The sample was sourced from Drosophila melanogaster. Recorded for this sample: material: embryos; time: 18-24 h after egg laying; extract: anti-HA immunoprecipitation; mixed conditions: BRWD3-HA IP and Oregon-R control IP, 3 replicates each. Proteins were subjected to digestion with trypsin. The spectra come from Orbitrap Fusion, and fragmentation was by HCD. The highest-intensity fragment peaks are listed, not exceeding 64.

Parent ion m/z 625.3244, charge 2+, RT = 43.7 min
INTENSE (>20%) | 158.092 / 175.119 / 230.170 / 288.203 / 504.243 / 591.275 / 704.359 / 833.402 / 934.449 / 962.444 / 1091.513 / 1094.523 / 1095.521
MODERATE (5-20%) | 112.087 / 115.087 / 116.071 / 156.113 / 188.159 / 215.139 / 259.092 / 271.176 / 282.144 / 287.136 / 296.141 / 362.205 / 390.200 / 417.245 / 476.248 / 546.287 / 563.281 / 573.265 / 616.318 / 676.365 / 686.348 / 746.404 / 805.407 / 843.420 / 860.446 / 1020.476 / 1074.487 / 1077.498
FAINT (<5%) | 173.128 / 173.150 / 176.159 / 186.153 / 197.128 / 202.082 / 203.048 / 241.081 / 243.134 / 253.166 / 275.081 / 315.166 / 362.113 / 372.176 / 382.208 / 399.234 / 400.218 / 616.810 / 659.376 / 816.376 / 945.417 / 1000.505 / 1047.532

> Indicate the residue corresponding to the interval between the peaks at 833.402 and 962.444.
Peak-to-peak difference 129.042; matches glutamate (E), residue mass 129.043.

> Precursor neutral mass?
(m/z − 1.00728) × 2 = 1248.634 Da.

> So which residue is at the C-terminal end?
Residue: arginine (R).

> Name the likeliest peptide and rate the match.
{"[TMT6plex]-C[Carbamidomethyl]NSIEEIR": "confident"}

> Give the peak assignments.
112.087 imm. R-NH3 | 158.092 y1-NH3 | 175.119 y1 | 202.082 NS internal | 215.139 IE-CO internal | 230.170 tag ion | 241.081 EE-H2O internal | 243.134 IE internal | 259.092 EE internal | 271.176 y2-NH3 | 288.203 y2 | 315.166 NSI internal | 362.205 a1 | 372.176 IEE internal | 390.200 b1 | 399.234 y3-H2O | 400.218 y3-NH3 | 417.245 y3 | 476.248 a2 | 504.243 b2 | 546.287 y4 | 563.281 a3 | 573.265 b3-H2O | 591.275 b3 | 616.318 parent-H2O 2+ | 616.810 parent-NH3 2+ | 659.376 y5 | 676.365 a4 | 686.348 b4-H2O | 704.359 b4 | 746.404 y6 | 805.407 a5 | 816.376 b5-NH3 | 833.402 b5 | 843.420 y7-NH3 | 860.446 y7 | 934.449 a6 | 945.417 b6-NH3 | 962.444 b6

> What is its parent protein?
Spectrin alpha chain (alpha-Spec, P13395), residues 2068 to 2075.

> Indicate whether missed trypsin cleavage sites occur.
No missed sites.

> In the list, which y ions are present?
y1, y2, y3, y4, y5, y6 and y7.